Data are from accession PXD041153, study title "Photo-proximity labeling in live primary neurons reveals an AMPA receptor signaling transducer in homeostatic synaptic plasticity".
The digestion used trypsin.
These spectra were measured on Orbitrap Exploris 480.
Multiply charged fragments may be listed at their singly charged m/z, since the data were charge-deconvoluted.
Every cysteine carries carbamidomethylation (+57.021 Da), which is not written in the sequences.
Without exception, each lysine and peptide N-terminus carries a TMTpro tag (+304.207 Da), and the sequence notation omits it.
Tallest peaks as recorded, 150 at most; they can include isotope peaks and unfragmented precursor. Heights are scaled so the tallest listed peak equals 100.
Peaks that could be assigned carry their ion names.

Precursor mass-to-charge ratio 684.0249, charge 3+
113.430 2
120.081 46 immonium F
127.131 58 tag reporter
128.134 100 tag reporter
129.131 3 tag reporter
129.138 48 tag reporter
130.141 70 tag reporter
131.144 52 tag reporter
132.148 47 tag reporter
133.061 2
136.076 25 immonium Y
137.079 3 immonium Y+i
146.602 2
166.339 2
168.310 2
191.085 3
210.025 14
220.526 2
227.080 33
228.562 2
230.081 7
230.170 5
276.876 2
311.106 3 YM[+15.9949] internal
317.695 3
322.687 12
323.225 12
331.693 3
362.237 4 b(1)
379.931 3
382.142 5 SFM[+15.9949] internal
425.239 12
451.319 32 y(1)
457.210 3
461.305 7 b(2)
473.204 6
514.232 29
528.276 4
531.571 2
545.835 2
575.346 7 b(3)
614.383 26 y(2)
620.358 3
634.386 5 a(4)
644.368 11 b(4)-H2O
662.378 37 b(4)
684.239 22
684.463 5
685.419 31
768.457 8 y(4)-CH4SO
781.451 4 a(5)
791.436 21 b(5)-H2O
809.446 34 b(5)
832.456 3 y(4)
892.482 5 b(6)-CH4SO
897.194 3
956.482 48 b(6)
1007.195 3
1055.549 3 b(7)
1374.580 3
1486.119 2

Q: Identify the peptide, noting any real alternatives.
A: {"GVNSFM[+15.9949]VYM[+15.9949]AYK": "99%"}

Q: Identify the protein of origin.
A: Dihydropyrimidinase-related protein 3 (Dpysl3, Q62952), residues 160 to 171.